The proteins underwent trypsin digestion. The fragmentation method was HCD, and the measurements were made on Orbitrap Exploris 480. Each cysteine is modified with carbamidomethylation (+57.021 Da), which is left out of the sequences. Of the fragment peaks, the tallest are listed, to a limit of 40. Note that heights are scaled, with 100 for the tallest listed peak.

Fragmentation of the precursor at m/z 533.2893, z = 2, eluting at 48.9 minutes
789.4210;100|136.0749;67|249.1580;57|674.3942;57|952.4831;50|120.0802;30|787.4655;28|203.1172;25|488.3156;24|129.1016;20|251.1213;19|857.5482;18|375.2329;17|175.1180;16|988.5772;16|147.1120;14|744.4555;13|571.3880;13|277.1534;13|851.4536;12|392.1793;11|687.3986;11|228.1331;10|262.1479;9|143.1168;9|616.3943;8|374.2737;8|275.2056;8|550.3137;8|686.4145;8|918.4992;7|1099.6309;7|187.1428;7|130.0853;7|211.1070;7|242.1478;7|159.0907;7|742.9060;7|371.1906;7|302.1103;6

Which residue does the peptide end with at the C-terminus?
Arginine, R.

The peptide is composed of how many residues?
Number of residues: 8.

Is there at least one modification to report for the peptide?
No, nothing to report.

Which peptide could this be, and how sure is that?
{"IYDWILSR": "secure, 99%"}

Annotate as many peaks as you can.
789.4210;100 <y6>|136.0749;67 <imm. Y>|249.1580;57 <a2>|674.3942;57 <y5>|952.4831;50 <y7>|120.0802;30 <?>|787.4655;28 <?>|203.1172;25 <?>|488.3156;24 <y4>|129.1016;20 <?>|251.1213;19 <?>|857.5482;18 <?>|375.2329;17 <y3>|175.1180;16 <y1>|988.5772;16 <?>|147.1120;14 <?>|744.4555;13 <?>|571.3880;13 <?>|277.1534;13 <b2>|851.4536;12 <?>|392.1793;11 <b3>|687.3986;11 <?>|228.1331;10 <?>|262.1479;9 <y2>|143.1168;9 <?>|616.3943;8 <?>|374.2737;8 <?>|275.2056;8 <?>|550.3137;8 <?>|686.4145;8 <?>|918.4992;7 <?>|1099.6309;7 <?>|187.1428;7 <?>|130.0853;7 <?>|211.1070;7 <?>|242.1478;7 <?>|159.0907;7 <imm. W>|742.9060;7 <?>|371.1906;7 <?>|302.1103;6 <int. DW>

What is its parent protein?
Cap-specific mRNA (nucleoside-2'-O-)-methyltransferase 1 (cmtr-1, Q9NAA5), residues 251 to 258.